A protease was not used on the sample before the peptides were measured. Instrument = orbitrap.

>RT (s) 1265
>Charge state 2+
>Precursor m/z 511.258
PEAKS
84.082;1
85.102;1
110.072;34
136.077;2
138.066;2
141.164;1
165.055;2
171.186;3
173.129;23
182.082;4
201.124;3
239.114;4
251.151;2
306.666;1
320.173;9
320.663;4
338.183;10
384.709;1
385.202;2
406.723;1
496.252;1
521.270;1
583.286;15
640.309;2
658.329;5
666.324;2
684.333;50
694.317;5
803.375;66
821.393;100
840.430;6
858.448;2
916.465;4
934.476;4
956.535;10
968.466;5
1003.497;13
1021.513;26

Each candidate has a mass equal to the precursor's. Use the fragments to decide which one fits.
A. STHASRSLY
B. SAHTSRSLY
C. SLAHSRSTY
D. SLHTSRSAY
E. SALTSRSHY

D

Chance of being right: 99%
Peak identities: 110.072 = imm. H; 136.077 = imm. Y; 173.129 = a2; 182.082 = y1; 201.124 = b2; 239.114 = int HT; 251.151 = int LH; 320.173 = b3-H2O; 338.183 = b3; 385.202 = b7++; 496.252 = y4; 583.286 = y5; 666.324 = y6-H2O; 684.333 = y6; 803.375 = y7-H2O; 821.393 = y7; 840.430 = b8; 916.465 = y8-H2O; 934.476 = y8; 1021.513 = prec